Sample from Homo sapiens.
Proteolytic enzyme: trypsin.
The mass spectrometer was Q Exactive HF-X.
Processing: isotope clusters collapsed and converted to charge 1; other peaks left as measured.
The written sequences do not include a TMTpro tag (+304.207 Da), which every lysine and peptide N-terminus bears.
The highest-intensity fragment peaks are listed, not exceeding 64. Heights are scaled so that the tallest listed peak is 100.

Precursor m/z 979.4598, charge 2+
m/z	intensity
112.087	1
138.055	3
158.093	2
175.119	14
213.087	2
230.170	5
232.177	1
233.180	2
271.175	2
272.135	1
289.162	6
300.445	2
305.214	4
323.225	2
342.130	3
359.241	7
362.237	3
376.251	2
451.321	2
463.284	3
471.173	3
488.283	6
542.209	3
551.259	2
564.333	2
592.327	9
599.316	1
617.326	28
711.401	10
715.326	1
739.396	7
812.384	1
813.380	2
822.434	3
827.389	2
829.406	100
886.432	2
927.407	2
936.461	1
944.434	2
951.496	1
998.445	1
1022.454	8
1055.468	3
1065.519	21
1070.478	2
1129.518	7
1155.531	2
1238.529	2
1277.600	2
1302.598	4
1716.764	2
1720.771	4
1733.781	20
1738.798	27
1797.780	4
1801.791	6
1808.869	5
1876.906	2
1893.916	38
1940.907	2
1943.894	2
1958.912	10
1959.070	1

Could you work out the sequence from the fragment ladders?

Precursor neutral mass is 1956.905 Da (m/z 979.4598, charge state 2+).

y series | from C-terminus | start H2O + H+ (19.018):
y1 175.119: +156.101 = R
y3 359.241: +184.122 = a gap, perhaps A + L/I
y4 488.283: +129.042 = E
y5 617.326: +129.043 = E
y7 829.406: +212.080 = a gap, perhaps D + P
y8 944.434: +115.028 = D
Remaining mass between the last y ion and MH+: 1013.48 = a stretch that the mass alone does not identify

b fragments, read from the N-terminus, starting with one proton (1.007):
b1 362.237: +361.230 = G with the terminal +304.21
b2 463.284: +101.047 = T
b3 592.327: +129.043 = E
b4 739.396: +147.069 = F
b5 886.432: +147.036 = M(+15.99)
b7 1129.518: +243.086 = a gap, perhaps D + Q, or E + N, or G + W

Across the two ladders, b 886.432 to the complement of y 944.434: 128.05 = Q

What the steps support is GTEFM(ox)QD(212.080 Da)EE(184.122 Da)R; they leave the rest open.

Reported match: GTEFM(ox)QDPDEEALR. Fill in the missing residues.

212.080 Da is PD, whose residues add up to 212.080.
184.122 Da is AL, whose residues add up to 184.121.
The peptide's calculated mass is 1956.906 Da.

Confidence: 99%
Annotated peaks:
112.087  imm(R-NH3)
158.093  y1-NH3
175.119  y1
213.087  DP internal
271.175  y2-NH3
305.214  tag ion
342.130  PDE internal
359.241  y3
362.237  b1
463.284  b2
471.173  PDEE internal
488.283  y4
542.209  PDEEA internal
564.333  a3
592.327  b3
599.316  y5-H2O
617.326  y5
711.401  a4
715.326  y6-NH3
739.396  b4
812.384  y7-NH3
822.434  b5-CH4SO
829.406  y7
886.432  b5
927.407  y8-NH3
944.434  y8
1055.468  y9-NH3
1065.519  b7-CH4SO
1129.518  b7
1155.531  y10-CH4SO
1277.600  b9-CH4SO
1302.598  y11-CH4SO